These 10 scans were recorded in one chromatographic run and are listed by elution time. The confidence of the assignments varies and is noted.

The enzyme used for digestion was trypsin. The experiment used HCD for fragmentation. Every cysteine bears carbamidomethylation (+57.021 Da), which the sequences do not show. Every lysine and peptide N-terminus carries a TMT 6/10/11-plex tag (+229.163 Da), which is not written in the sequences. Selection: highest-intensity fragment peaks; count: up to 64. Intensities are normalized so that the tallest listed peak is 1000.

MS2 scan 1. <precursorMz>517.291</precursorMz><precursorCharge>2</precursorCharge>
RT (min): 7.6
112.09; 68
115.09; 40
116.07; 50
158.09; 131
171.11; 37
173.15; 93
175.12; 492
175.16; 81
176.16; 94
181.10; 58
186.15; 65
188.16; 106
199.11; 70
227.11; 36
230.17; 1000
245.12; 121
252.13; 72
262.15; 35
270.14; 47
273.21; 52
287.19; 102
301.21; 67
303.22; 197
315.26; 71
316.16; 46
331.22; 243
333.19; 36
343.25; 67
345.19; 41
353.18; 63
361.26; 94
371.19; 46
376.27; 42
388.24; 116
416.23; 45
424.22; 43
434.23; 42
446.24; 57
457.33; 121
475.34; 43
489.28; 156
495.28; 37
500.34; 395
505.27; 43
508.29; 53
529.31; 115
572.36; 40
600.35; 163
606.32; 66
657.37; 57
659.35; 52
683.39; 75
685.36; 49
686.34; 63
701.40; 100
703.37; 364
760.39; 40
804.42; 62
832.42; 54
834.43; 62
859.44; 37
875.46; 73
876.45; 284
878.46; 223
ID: TPTATASR
Confidence: 99%
Backbone bonds with an ion: 7 of 7 | Order not shown by the fragments: none
Fragment assignments:
y1 +R	175.12
y2 +S	262.15
y3 +A	333.19
y4 +T	434.23
y5 +A	505.27
y6 +T	606.32
y7 +P	703.37
b1 +T	331.22
b3 +PT	529.31
b4 +A	600.35
b5 +T	701.40
y1-NH3	158.09
y2-NH3	245.12
y3-NH3	316.16
y7-H2O	685.36
y7-NH3	686.34
b5-H2O	683.39
a1	303.22
a4	572.36
prec-H2O++	508.29
int(PTA-H2O)	252.13
int(PTA)	270.14
int(PTAT)	371.19
imm(R-NH3)	112.09
tag ion	230.17

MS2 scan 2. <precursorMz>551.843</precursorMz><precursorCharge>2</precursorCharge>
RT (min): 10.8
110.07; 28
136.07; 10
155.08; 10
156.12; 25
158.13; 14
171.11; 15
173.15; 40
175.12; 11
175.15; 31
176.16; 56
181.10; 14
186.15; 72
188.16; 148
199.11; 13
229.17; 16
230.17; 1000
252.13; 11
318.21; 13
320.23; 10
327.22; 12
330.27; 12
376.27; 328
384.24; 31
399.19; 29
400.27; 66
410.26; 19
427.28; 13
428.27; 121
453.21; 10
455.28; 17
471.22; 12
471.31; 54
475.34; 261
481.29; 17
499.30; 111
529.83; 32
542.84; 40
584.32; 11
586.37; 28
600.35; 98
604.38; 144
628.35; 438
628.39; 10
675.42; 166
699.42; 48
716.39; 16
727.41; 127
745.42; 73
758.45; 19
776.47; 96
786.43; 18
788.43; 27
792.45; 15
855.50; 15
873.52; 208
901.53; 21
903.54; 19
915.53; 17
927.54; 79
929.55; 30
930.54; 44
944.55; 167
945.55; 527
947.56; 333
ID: none found

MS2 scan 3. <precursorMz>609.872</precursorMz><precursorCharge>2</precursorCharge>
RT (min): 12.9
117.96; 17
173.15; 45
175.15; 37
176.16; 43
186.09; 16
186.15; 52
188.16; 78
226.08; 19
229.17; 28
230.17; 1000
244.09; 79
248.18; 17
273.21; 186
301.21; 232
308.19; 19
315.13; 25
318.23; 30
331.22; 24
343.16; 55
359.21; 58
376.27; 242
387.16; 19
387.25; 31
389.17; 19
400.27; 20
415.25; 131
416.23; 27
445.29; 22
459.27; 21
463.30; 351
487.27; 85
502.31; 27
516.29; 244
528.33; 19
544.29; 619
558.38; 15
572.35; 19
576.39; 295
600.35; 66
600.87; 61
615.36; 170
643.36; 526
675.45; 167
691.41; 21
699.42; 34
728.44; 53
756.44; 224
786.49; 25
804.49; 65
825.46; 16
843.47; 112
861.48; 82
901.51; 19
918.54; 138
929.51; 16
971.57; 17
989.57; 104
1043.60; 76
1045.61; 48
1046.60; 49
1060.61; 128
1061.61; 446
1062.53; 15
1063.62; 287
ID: ANEVISK
Confidence: 90%
Backbone bonds with an ion: 6 of 6 | Order not shown by the fragments: none
Fragment assignments:
y1 +K	376.27
y2 +S	463.30
y3 +I	576.39
y4 +V	675.45
y5 +E	804.49
y6 +N	918.54
b1 +A	301.21
b2 +N	415.25
b3 +E	544.29
b4 +V	643.36
b5 +I	756.44
b6 +S	843.47
y2-H2O	445.29
y3-H2O	558.38
y5-H2O	786.49
y6-NH3	901.51
b6-H2O	825.46
a1	273.21
a2	387.25
a3	516.29
a4	615.36
a5	728.44
prec-H2O++	600.87
int(NE-H2O)	226.08
int(NE)	244.09
int(NEV)	343.16
tag ion	230.17

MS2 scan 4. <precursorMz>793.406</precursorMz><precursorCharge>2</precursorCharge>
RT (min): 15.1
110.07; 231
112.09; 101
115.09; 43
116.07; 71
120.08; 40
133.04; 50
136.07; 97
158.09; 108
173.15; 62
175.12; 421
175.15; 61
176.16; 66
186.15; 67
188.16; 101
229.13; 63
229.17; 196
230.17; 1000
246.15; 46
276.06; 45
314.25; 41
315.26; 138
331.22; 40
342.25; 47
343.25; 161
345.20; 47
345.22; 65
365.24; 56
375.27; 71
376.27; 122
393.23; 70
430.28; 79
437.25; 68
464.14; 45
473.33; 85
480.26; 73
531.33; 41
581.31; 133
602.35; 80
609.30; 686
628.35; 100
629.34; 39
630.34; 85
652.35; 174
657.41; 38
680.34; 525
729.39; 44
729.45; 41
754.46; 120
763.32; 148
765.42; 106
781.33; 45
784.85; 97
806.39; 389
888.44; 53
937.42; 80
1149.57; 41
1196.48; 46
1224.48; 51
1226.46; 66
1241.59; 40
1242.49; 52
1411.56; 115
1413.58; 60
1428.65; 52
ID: unknown

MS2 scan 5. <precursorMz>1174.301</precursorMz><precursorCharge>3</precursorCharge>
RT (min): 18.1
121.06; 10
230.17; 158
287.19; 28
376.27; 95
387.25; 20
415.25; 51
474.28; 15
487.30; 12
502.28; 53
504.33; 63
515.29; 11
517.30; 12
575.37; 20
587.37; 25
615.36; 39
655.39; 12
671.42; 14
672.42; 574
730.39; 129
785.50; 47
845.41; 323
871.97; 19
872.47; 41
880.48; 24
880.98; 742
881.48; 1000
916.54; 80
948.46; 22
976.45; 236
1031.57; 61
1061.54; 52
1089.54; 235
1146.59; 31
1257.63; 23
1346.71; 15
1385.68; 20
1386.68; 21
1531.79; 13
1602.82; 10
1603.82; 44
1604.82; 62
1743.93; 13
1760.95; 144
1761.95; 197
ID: none found

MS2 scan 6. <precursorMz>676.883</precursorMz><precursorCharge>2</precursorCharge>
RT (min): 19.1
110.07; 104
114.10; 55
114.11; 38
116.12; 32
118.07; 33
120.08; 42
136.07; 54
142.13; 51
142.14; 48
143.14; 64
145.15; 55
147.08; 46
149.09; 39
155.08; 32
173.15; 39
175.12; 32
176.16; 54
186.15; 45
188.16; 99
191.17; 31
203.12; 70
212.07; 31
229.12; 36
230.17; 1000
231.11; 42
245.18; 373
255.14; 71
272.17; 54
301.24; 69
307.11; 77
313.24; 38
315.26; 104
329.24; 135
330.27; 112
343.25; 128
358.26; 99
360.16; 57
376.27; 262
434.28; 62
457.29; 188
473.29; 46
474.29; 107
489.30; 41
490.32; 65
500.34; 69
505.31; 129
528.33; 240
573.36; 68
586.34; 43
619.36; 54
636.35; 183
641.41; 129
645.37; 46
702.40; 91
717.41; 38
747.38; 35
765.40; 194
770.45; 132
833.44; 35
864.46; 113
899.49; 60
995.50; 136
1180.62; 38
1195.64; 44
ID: no reliable match

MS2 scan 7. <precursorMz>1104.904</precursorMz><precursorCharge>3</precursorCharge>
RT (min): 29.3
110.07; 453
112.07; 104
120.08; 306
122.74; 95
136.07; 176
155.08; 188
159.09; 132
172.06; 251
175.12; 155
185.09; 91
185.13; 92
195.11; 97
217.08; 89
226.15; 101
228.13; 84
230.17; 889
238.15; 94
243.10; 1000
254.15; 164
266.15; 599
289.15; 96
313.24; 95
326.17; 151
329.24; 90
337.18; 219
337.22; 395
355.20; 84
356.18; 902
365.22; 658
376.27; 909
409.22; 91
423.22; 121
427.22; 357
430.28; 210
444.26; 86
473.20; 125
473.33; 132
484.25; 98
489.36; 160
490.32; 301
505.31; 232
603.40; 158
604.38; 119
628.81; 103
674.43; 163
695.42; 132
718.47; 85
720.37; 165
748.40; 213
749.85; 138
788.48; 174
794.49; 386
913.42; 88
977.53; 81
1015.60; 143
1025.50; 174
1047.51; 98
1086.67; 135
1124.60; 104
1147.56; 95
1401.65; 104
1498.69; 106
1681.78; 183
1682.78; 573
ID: none found

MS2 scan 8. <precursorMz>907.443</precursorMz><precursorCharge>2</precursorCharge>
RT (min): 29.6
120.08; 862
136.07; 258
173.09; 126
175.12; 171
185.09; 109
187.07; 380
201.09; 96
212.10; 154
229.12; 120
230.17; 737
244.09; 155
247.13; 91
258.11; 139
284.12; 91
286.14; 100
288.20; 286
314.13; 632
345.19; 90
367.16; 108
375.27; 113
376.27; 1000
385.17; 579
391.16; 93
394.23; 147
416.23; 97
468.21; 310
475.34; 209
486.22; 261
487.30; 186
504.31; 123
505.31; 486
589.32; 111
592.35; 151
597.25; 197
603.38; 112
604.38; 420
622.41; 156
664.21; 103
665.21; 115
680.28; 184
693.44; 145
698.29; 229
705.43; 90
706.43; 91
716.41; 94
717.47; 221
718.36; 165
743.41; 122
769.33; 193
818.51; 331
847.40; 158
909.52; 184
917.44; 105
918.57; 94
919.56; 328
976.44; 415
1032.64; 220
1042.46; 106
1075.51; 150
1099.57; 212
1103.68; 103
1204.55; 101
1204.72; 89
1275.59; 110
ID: no confident match

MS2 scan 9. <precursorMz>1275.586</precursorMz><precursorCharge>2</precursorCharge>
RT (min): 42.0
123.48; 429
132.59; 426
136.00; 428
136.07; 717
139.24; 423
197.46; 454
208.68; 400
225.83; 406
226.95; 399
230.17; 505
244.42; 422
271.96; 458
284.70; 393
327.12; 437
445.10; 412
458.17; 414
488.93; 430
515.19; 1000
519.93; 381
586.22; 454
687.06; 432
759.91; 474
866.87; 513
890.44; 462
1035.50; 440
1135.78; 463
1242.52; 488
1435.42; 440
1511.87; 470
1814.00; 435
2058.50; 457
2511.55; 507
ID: unknown

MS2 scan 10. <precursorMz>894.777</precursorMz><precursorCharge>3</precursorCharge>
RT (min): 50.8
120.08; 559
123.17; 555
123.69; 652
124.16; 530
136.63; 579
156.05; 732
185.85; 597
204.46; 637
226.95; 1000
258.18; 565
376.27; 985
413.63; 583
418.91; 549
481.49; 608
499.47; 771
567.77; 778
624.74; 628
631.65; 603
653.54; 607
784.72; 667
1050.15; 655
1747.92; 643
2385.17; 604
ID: no confident match